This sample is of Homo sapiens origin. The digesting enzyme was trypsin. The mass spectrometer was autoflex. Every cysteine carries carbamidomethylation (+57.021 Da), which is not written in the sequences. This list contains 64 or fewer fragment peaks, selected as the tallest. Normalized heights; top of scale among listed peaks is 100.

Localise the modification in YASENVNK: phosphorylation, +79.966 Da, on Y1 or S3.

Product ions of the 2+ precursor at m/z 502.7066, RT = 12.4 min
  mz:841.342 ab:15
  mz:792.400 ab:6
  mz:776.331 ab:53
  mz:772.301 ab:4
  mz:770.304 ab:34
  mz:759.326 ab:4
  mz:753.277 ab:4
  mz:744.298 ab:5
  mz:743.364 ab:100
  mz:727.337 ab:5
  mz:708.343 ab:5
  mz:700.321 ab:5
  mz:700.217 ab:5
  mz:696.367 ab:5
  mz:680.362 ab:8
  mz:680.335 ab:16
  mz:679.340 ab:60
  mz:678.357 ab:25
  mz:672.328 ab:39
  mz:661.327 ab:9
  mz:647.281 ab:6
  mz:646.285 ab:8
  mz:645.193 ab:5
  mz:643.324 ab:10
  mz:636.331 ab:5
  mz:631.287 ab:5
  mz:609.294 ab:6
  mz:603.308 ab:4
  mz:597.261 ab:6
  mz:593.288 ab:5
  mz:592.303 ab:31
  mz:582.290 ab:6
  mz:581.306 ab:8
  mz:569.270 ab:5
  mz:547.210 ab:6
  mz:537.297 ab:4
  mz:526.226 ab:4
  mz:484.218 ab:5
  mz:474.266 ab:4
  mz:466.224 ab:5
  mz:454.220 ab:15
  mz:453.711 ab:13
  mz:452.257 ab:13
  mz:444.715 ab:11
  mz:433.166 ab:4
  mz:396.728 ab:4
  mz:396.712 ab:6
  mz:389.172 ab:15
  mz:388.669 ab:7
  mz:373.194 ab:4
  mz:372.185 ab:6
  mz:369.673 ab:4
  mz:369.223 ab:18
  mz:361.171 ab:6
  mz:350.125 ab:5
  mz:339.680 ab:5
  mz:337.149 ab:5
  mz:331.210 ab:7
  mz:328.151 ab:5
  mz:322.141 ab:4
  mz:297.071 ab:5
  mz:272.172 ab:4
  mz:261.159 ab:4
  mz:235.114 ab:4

S3 carries the modification: YAS(+79.97)ENVNK. Fits S3, not Y1: y(6) at 770.304 and y(7) at 841.342.

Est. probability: 0.99
Labelled peaks:
y(2): 261.159
y(7)-H3PO4²⁺: 372.185
b(4)-H3PO4: 433.166
precursor-H3PO4²⁺: 453.711
y(4): 474.266
b(5)-H3PO4: 547.210
y(5): 603.308
b(5): 645.193
b(6)-H3PO4: 646.285
y(6)-H3PO4: 672.328
y(7)-H3PO4: 743.364
y(6)-NH3: 753.277
y(6): 770.304
y(7): 841.342